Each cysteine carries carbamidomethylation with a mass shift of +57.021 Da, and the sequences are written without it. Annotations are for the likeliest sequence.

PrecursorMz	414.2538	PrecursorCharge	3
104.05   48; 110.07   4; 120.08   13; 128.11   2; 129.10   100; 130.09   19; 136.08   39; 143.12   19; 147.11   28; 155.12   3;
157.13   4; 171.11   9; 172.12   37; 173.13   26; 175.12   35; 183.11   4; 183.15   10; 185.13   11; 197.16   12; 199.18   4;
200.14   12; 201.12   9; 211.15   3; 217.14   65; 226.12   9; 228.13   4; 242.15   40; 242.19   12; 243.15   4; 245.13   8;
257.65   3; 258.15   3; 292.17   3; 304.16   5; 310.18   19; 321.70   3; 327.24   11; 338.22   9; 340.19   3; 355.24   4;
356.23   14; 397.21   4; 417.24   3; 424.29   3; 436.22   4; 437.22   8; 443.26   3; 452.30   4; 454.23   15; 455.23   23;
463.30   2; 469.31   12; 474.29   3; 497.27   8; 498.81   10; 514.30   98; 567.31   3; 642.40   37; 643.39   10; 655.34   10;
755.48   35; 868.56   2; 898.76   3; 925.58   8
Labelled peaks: immonium M at 104.05, y1 at 175.12, a2 at 217.14, internal LAG at 242.15, b2 at 245.13, y4^2 at 257.65, y2 at 304.16, y5^2 at 321.70, internal PIE at 340.19, internal LAGI at 355.24, y3 at 417.24, y8^2 at 463.30, y4-17 at 497.27, y9^2 at 498.81, y4 at 514.30, y5 at 642.40, y6 at 755.48, y7 at 868.56, y8 at 925.58
Peptide call: MLAGILKPIER, 0.99
PTMs: none
Molecular formula: C56H101N15O14S
Backbone bonds with an ion: 9 of 10
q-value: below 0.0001
Measured neutral mass: 1239.740 Da

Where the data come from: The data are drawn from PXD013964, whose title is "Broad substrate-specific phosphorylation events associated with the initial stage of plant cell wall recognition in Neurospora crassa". This one is from Neurospora crassa. Recorded for this sample: strain: FGSC 2489; genotype: wild type; medium: Vogel's salts, pre-grown on 2% sucrose; treatment: D-xylose; dose: 2 mM; time: 2 minute. Proteins were digested with trypsin. Run on Q Exactive.